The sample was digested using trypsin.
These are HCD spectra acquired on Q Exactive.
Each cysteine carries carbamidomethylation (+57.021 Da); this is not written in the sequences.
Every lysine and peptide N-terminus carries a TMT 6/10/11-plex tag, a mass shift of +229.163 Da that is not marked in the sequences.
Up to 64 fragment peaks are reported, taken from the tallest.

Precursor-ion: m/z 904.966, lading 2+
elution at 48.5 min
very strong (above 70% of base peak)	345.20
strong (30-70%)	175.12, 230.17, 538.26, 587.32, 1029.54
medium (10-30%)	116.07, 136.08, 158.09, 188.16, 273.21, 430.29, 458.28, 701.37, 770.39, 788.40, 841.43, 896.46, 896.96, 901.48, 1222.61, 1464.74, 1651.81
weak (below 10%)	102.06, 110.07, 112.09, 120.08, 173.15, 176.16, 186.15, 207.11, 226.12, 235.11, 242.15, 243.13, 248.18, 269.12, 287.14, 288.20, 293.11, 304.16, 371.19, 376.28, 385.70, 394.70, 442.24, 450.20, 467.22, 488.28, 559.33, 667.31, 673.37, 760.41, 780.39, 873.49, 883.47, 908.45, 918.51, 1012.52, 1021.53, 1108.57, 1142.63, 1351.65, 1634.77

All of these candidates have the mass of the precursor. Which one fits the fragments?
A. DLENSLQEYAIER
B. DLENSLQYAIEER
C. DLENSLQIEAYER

Choice C (DLENSLQIEAYER). Tally of matched b and y ions: 17 for A, 16 for B and 20 for C.

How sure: confident, 99%
Fragment ions:
- 345.20: b1
- 175.12: y1
- 230.17: intact tag
- 538.26: y4
- 587.32: b3
- 1029.54: b7
- 788.40: b5
- 136.08: Imm-Y
- 701.37: b4
- 901.48: b6
- 458.28: b2
- 770.39: b5-18
- 896.96: precursor-17^2 13C
- 430.29: a2
- 1464.74: y12
- 896.46: precursor-17^2
- 1222.61: y10
- 158.09: y1-17
- 293.11: YE internal
- 667.31: y5
- 559.33: a3
- 883.47: b6-18
- 1108.57: y9
- 243.13: LE internal
- 1351.65: y11
- 287.14: y2-17
- 780.39: y6
- 760.41: a5
- 242.15: LQ internal
- 112.09: Imm-R-17
- 235.11: AY internal
- 873.49: a6
- 908.45: y7
- 102.06: Imm-E
- 1021.53: y8
- 673.37: a4
- 304.16: y2
- 207.11: AY-28 internal
- 1142.63: b8
- 450.20: y3-17
- 1012.52: b7-17
- 371.19: QIE internal
- 467.22: y3